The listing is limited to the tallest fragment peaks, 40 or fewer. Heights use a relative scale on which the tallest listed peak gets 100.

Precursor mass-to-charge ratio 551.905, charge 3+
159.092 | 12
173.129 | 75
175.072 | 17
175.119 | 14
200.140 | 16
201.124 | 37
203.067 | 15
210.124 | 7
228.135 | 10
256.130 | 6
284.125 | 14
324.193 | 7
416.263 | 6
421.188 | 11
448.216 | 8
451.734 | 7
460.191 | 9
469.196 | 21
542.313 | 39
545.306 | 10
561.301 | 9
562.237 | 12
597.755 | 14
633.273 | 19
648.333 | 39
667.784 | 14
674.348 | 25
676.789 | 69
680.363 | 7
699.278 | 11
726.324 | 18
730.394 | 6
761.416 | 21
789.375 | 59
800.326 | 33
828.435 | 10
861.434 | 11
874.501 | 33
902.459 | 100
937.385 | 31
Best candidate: DSVSAAWHTYDMDR 0.99
Modifications: none
Theoretical neutral mass: 1652.6889 Da
Matched intensity: 38%
Residues the ladder does not order: D1-S2, Y10-D11, M12-D13
Assignments:
159.09 → imm W
175.07 → a2
175.12 → y1
203.07 → b2
284.13 → b3-H2O
421.19 → y3
460.19 → y7-H2O²⁺
469.20 → y7²⁺
562.24 → y8²⁺
597.76 → y9²⁺
633.27 → y10²⁺
667.78 → y11-H2O²⁺
676.79 → y11²⁺
699.28 → y5
726.32 → y12²⁺
800.33 → y6
937.39 → y7
Probable co-eluting peptide: QVLLSLEGSR [z=2] - b2 228.14, y4 448.22, y5 561.30, y6 648.33, y7 761.42, y8 874.50

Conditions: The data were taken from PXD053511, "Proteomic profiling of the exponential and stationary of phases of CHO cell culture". This one is from Cricetulus griseus. The sample: strain: CHO-K1GS (non-antibody producing); material: cell pellet; medium: CD FortiCHO with 4 mM L-glutamine; treatment: cycloheximide before harvest; dose: 100 µg/ml for 5 min; time: 96 h (exponential phase). Proteins were subjected to digestion with trypsin. The fragmentation method was HCD, and the measurements were made on Orbitrap Eclipse.